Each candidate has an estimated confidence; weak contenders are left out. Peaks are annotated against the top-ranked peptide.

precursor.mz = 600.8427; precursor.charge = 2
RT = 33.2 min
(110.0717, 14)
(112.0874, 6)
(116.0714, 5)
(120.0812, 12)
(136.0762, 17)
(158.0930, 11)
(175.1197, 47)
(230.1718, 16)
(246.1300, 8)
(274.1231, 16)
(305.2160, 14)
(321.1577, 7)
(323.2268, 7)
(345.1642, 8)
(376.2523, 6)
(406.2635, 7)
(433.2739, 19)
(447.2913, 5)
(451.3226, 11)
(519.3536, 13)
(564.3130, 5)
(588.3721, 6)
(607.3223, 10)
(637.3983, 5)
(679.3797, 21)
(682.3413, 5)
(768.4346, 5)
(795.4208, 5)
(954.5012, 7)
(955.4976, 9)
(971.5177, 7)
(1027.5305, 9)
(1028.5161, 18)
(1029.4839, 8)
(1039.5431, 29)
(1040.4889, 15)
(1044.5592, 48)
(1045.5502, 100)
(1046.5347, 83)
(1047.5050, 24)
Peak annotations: 112.0874 (R-NH3 immonium), 136.0762 (Y immonium), 158.0930 (y1-NH3), 175.1197 (y1), 305.2160 (whole tag), 321.1577 (y2-NH3), 406.2635 (b1), 519.3536 (b2), 679.3797 (b3), 682.3413 (y5), 795.4208 (y6)
Candidates:
* (+304.21)-TIC(+57.02)LAYR	about even, 40%
* (+304.21)-TIC(+57.02)IAYR	about even, 40%
* (+304.21)-TLC(+57.02)IAYR	less likely, 20%
Neutral mass: 1199.671 Da

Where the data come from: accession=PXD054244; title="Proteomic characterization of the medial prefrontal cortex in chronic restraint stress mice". The biological source of the sample is Mus musculus. Sample conditions: material: medial prefrontal cortex. Enzyme used for proteolysis: trypsin. What were the spectra measured on? Orbitrap Fusion Lumos.